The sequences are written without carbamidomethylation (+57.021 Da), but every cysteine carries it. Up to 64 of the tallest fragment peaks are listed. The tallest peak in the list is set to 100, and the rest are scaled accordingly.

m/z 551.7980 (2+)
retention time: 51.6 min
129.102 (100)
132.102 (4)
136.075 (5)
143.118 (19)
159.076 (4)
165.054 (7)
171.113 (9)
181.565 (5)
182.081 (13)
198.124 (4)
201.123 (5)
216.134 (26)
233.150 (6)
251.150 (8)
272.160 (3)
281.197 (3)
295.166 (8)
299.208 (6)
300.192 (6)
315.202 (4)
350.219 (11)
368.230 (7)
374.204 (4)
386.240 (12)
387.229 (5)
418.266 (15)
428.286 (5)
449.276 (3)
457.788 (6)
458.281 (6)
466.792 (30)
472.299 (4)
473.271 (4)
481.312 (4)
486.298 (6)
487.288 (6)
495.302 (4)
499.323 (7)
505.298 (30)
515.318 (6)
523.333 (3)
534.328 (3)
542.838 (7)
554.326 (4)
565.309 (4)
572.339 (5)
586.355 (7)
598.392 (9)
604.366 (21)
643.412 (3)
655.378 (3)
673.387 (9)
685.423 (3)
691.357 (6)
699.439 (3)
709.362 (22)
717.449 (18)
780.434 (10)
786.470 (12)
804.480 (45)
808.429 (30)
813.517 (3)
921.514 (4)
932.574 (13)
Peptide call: IHVSQSGVIY
Confidence in the match: 99%
Mods: none
Formula: C50H79N13O15
Calculated monoisotopic mass: 1101.5819 Da
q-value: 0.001
Precursor neutral mass: 1101.581 Da
Stretches of unproven order: I1-H2, S4-Q5, S6-G7
Ions assigned: 182.081 is y1, 295.166 is y2, 251.150 is b2, 350.219 is b3, 565.309 is b5, 709.362 is b7, 808.429 is b8, 921.514 is b9, 691.357 is b7-H2O, 780.434 is a8, 136.075 is imm Y

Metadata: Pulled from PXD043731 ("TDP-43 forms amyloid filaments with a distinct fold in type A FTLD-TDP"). Sample source (organism): Homo sapiens. enzyme=chymotrypsin. Instrument = Orbitrap Eclipse; fragmentation = HCD.